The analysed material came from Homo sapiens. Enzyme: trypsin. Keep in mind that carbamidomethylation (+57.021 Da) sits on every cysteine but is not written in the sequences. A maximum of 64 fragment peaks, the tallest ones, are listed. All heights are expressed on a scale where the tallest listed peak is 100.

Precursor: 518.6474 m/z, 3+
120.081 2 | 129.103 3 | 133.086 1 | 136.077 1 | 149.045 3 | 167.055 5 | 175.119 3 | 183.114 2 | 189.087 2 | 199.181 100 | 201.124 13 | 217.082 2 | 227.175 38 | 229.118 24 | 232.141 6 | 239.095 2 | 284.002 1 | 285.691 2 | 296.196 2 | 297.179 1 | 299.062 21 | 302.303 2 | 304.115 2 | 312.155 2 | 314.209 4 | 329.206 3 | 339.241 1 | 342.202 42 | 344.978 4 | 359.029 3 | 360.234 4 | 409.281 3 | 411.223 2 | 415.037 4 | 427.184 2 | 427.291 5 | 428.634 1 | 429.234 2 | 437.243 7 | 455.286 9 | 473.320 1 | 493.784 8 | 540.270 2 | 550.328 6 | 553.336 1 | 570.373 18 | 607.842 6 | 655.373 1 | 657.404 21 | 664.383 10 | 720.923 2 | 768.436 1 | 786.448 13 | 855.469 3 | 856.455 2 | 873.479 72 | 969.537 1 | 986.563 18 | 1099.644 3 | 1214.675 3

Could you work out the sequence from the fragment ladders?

Taking the precursor at m/z 518.6474 with its charge of 3+, we get a neutral mass of 1552.920 Da.

Here is the y series, read from the C-terminus and starting from water plus a proton (19.018):
y1 175.119: +156.101 = R
y2 232.141: +57.022 = G
y3 360.234: +128.093 = K
y4 473.320: +113.086 = L/I
y5 570.373: +97.053 = P
y6 657.404: +87.031 = S
y7 786.448: +129.044 = E
y8 873.479: +87.031 = S
y9 986.563: +113.084 = L/I
y10 1099.644: +113.081 = L/I
y11 1214.675: +115.031 = D
From the last y ion to the whole peptide (MH+): 339.25 = a gap (residues unknown)

b ladder (N-terminus first), start = proton (1.007):
b2 227.175: +226.168 = a gap consistent with L/I + L/I
b4 455.286: +228.111 = a gap consistent with D + L/I, or E + V, or M + P

Joining the ladders at b 227.175 and y 1214.675: 113.08 = L/I

Reading, N- to C-terminus: [gap 226.168]LDLLSESPLKGR (unresolved stretches are given as masses). Mass does not tell L from I, so L stands for either.

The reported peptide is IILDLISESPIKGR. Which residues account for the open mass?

II weighs 226.168, for the gap of 226.168.
Peptide mass: 1552.919 Da (calculated).

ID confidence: 0.99
Fragment matches:
ion	m/z
y1	175.12
int(IS-H2O)	183.11
int(SE-CO)	189.09
a2	199.18
int(IS)	201.12
int(SE)	217.08
b2	227.18
int(LD)	229.12
y2	232.14
y5++	285.69
int(LIS-H2O)	296.20
int(SES)	304.12
int(LIS)	314.21
y6++	329.21
int(PIK)	339.24
int(ILD)	342.20
y3	360.23
a4	427.29
int(DLIS)	429.23
y8++	437.24
b4	455.29
y4	473.32
y9++	493.78
y10++	550.33
y5	570.37
y11++	607.84
y12-H2O++	655.37
y6	657.40
y12++	664.38
y13++	720.92
y7-H2O	768.44
y7	786.45
y8-H2O	855.47
y8-NH3	856.46
y8	873.48
y9-NH3	969.54
y9	986.56
y10	1099.64
y11	1214.68